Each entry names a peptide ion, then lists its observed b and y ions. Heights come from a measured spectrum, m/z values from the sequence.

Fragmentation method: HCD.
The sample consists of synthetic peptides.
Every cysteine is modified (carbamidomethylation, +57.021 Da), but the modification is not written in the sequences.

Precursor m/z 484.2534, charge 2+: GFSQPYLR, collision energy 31
<pre>
(175.1190 0.281) <y1>
(205.0972 0.188) <b2>
(274.6632 0.068) <y4(2+)>
(288.2030 0.083) <y2>
(292.1292 0.040) <b3>
(451.2664 0.021) <y3>
(548.3191 1.000) <y4>
(676.3777 0.100) <y5>
(763.4097 0.401) <y6>
</pre>

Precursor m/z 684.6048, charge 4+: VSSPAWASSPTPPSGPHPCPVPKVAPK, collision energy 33
<pre>
(147.1128 0.062) <y1>
(187.1077 0.126) <b2>
(244.1656 0.450) <y2>
(274.1397 0.022) <b3>
(315.2027 0.215) <y3>
(414.2711 0.051) <y4>
(418.2737 0.021) <y8(2+)>
(498.2890 0.024) <y9(2+)>
(523.2853 0.057) <y15(3+)>
(546.8154 0.176) <y10(2+)>
(555.6362 0.716) <y16(3+)>
(621.6697 0.028) <y18(3+)>
(628.3090 0.091) <b6>
(639.4188 0.142) <y6>
(663.8712 0.029) <y12(2+)>
(692.3819 0.040) <y13(2+)>
(699.3461 0.056) <b7>
(735.8979 0.065) <y14(2+)>
(784.4243 0.411) <y15(2+)>
(832.9507 1.000) <y16(2+)>
(835.5400 0.110) <y8>
(873.4101 0.038) <b9>
(883.4745 0.094) <y17(2+)>
(932.0009 0.181) <y18(2+)>
(975.5169 0.043) <y19(2+)>
(1019.0330 0.029) <y20(2+)>
(1054.5515 0.036) <y21(2+)>
(1092.6234 0.068) <y10>
</pre>

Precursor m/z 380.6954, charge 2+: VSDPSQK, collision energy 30
<pre>
(147.1128 0.092) <y1>
(187.1077 0.099) <b2>
(230.1317 0.015) <y4(2+)>
(275.1714 0.067) <y2>
(331.1612 0.028) <y6(2+)>
(362.2034 0.098) <y3>
(459.2562 1.000) <y4>
(574.2831 0.123) <y5>
(661.3151 0.389) <y6>
</pre>

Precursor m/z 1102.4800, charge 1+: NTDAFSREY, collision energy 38
<pre>
(182.0812 0.027) <y1>
(216.0979 0.588) <b2>
(311.1237 0.031) <y2>
(331.1248 0.377) <b3>
(402.1619 0.379) <b4>
(467.2249 0.098) <y3>
(549.2303 0.035) <b5>
(554.2569 0.094) <y4>
(701.3253 0.053) <y5>
(772.3624 1.000) <y6>
(792.3635 0.123) <b7>
(887.3893 0.061) <y7>
(921.4061 0.081) <b8>
</pre>

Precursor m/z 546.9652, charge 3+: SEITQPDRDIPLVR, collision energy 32
<pre>
(175.1190 0.098) <y1>
(217.0819 0.390) <b2>
(242.6657 0.027) <y4(2+)>
(274.1874 0.008) <y2>
(330.1660 0.033) <b3>
(387.2714 0.012) <y3>
(431.2137 0.016) <b4>
(434.7718 0.096) <y7(2+)>
(484.3242 0.133) <y4>
(492.2853 0.006) <y8(2+)>
(540.8116 0.361) <y9(2+)>
(559.2722 0.004) <b5>
(597.4083 0.063) <y5>
(604.8409 0.155) <y10(2+)>
(655.3647 0.905) <y11(2+)>
(711.9068 1.000) <y12(2+)>
(776.4281 0.060) <y13(2+)>
(1042.4800 0.023) <b9>
</pre>

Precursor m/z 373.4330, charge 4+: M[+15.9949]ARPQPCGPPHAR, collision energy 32
<pre>
(175.1190 0.264) <y1>
(240.6375 0.123) <y4(2+)>
(246.1561 0.304) <y2>
(289.1639 0.301) <y5(2+)>
(297.8133 0.181) <y8(3+)>
(317.6746 0.160) <y6(2+)>
(375.1809 0.115) <b3>
(383.2150 0.411) <y3>
(397.6899 0.214) <y7(2+)>
(446.2163 0.375) <y8(2+)>
(448.5632 0.113) <y12(3+)>
(480.2677 1.000) <y4>
(577.3205 0.193) <y5>
(600.2922 0.146) <b5>
(634.3420 0.342) <y6>
(794.3726 0.256) <y7>
</pre>

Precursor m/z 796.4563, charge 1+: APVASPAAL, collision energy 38
<pre>
(132.1019 0.043) <y1>
(169.0972 1.000) <b2>
(203.1390 0.108) <y2>
(268.1656 0.634) <b3>
(274.1761 0.059) <y3>
(339.2027 0.282) <b4>
(371.2289 0.347) <y4>
(426.2347 0.114) <b5>
(458.2609 0.047) <y5>
(523.2875 0.032) <b6>
(594.3246 0.024) <b7>
(665.3617 0.005) <b8>
</pre>

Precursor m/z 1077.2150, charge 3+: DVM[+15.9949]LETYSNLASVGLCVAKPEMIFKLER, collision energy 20
<pre>
(175.1190 0.447) <y1>
(215.1026 0.139) <b2>
(362.1380 0.840) <b3>
(417.2456 0.145) <y3>
(475.2221 0.452) <b4>
(581.8181 0.163) <y9(2+)>
(604.2647 0.462) <b5>
(681.3841 0.129) <y11(2+)>
(705.3124 0.353) <b6>
(868.3757 0.179) <b7>
(895.9864 0.290) <y15(2+)>
(989.0366 0.301) <y17(2+)>
(1024.5552 0.403) <y18(2+)>
(1034.5081 0.194) <b19(2+)>
(1081.0972 0.221) <y19(2+)>
(1138.1187 0.224) <y20(2+)>
(1162.6289 0.136) <y9>
(1181.6348 0.926) <y21(2+)>
(1263.1664 0.531) <y22(2+)>
(1313.6902 1.000) <y23(2+)>
(1378.2115 0.777) <y24(2+)>
</pre>

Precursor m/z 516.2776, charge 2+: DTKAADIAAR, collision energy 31
<pre>
(175.1190 0.106) <y1>
(217.0819 0.080) <b2>
(246.1561 0.044) <y2>
(317.1932 0.064) <y3>
(345.1768 0.079) <b3>
(408.2403 0.575) <y8(2+)>
(416.2140 0.174) <b4>
(430.2773 0.247) <y4>
(458.7642 0.588) <y9(2+)>
(487.2511 0.080) <b5>
(545.3042 0.178) <y5>
(602.2780 0.064) <b6>
(616.3413 0.552) <y6>
(687.3784 1.000) <y7>
(815.4734 0.140) <y8>
</pre>

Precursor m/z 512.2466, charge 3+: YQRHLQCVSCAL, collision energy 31
<pre>
(132.1019 0.739) <y1>
(203.1390 0.212) <y2>
(292.1292 0.038) <b2>
(413.7196 0.219) <b6(2+)>
(448.2303 0.241) <b3>
(493.7349 1.000) <b7(2+)>
(543.2691 0.828) <b8(2+)>
(585.2892 0.088) <b4>
(586.7851 0.555) <b9(2+)>
(622.3054 0.116) <y10(2+)>
(666.8004 0.250) <b10(2+)>
(698.3733 0.196) <b5>
(702.3190 0.142) <b11(2+)>
(826.4318 0.283) <b6>
(986.4625 0.040) <b7>
(1085.5309 0.047) <b8>
(1172.5630 0.043) <b9>
</pre>